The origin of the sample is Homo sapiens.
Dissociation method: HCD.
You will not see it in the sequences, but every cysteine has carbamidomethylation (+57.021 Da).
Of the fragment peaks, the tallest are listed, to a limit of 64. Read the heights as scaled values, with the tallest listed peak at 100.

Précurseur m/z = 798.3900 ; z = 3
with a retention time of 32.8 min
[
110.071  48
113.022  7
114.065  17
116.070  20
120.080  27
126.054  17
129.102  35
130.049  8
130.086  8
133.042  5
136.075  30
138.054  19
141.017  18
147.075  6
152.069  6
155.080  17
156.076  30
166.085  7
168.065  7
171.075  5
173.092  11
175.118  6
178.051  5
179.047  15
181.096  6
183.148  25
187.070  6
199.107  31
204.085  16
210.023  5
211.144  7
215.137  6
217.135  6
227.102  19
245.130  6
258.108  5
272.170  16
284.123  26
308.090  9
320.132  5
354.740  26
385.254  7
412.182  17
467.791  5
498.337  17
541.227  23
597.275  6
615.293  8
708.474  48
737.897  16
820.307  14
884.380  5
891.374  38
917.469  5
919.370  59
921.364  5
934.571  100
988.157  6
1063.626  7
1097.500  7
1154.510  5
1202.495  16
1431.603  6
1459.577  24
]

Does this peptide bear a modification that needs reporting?
None to report.

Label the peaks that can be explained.
133.042 Imm-C(cam)
175.118 y1
272.170 y2
284.123 int PGE
354.740 y6++
385.254 y3
412.182 int PGEQ
467.791 y8++
498.337 y4
541.227 int PGEQE
708.474 y6
737.897 y13++
820.307 b7
891.374 a8
919.370 b8
934.571 y8
1063.626 y9
1202.495 b11
1459.577 b13

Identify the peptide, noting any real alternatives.
1. MADRGECVPGEQEPEPILIPR - 99%

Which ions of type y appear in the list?
y1, y2, y3, y4, y6, y8, y9 and y13.

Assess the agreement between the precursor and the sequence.
The computed m/z is 798.3911; the error is therefore -1.4 ppm.

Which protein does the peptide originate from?
Protein AMBP (AMBP, P02760), residues 182 to 202.